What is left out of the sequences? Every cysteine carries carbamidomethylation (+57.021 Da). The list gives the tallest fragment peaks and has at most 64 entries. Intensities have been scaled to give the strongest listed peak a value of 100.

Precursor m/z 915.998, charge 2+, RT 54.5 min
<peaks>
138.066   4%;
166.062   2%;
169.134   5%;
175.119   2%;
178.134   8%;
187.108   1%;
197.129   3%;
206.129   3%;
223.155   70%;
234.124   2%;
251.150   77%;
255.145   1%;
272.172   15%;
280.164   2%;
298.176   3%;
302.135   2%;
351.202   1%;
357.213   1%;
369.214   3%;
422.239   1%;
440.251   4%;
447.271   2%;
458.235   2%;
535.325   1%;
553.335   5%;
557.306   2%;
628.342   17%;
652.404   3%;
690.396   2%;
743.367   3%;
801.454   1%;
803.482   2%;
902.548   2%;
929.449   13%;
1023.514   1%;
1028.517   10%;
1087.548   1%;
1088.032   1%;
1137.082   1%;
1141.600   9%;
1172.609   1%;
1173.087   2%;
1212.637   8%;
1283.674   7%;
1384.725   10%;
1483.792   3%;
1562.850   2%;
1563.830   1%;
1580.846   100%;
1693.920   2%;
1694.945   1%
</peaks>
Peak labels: 175.119 is y1 | 272.172 is y2 | 458.235 is y4 | 557.306 is y5 | 628.342 is y6 | 743.367 is y7 | 929.449 is y8 | 1028.517 is y9 | 1141.600 is y10 | 1212.637 is y11 | 1283.674 is y12 | 1384.725 is y13 | 1483.792 is y14 | 1580.846 is y15 | 1693.920 is y16 | 251.150 is b2 | 447.271 is b4 | 690.396 is b7 | 803.482 is b8 | 902.548 is b9 | 255.145 is y2-NH3 | 1563.830 is y15-NH3 | 223.155 is a2 | 169.134 is int. PV-CO | 197.129 is int. PV | 280.164 is int. PVT-H2O | 298.176 is int. PVT | 357.213 is int. TAAL | 369.214 is int. PVTA | 440.251 is int. PVTAA | 553.335 is int. PVTAAL
Matches: {"HLPVTAALVWDAVGEPR": "confident, 99%"}
Modified residues: none; Elemental formula: C84H131N23O23; Calculated monoisotopic mass: 1829.9788 Da; Intensity explained: 91%; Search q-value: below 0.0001; Source protein: Stress-inducible protein putative adenine nucleotide-binding domain (FRAAL4243, Q0RHY8); Protein positions: 25-41; Residues the ladder does not order: G14-E15

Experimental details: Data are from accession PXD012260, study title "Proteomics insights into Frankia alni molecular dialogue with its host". The analysed material came from Frankia alni ACN14a. Sample conditions: strain: ACN14a. Enzymatic digestion was performed using trypsin. Mass spectrometer: Q Exactive.